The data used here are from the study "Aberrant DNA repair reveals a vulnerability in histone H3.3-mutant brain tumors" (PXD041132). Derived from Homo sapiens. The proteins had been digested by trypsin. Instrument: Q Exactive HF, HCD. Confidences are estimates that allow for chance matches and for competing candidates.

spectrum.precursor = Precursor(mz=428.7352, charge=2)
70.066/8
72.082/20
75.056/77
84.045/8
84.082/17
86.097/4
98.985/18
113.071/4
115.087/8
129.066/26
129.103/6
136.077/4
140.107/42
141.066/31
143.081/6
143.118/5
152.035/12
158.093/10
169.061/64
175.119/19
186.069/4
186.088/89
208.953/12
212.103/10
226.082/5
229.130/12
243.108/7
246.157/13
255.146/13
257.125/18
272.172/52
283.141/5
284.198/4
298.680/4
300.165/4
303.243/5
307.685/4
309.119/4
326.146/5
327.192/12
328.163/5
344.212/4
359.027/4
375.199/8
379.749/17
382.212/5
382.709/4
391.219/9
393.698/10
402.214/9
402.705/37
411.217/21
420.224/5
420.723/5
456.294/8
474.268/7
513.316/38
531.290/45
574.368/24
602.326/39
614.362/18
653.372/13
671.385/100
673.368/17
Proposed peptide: GQGTGK(+56.03)PR 0.90
Intensity explained: 44%
Cleavages seen: 6 of 7
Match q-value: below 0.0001
From protein: NADPH:adrenodoxin oxidoreductase, mitochondrial (FDXR, P22570)
Residues: 469-476
Fragment matches: {"y6": 671.385, "b2": 186.088, "b2-17": 169.061, "y2": 272.172, "y4": 513.316, "y1": 175.119, "y5": 614.362, "y2-17": 255.146, "y6-18": 653.372, "y6-18^2": 327.192, "a2": 158.093, "y7-18^2": 391.219, "immonium P": 70.066, "y3": 456.294, "immonium Q-17": 84.045, "b3": 243.108, "prec-17^2 iso1": 420.723, "prec-17^2": 420.224, "b3-17": 226.082, "b4-18": 326.146, "y5^2": 307.685, "y5-18^2": 298.680}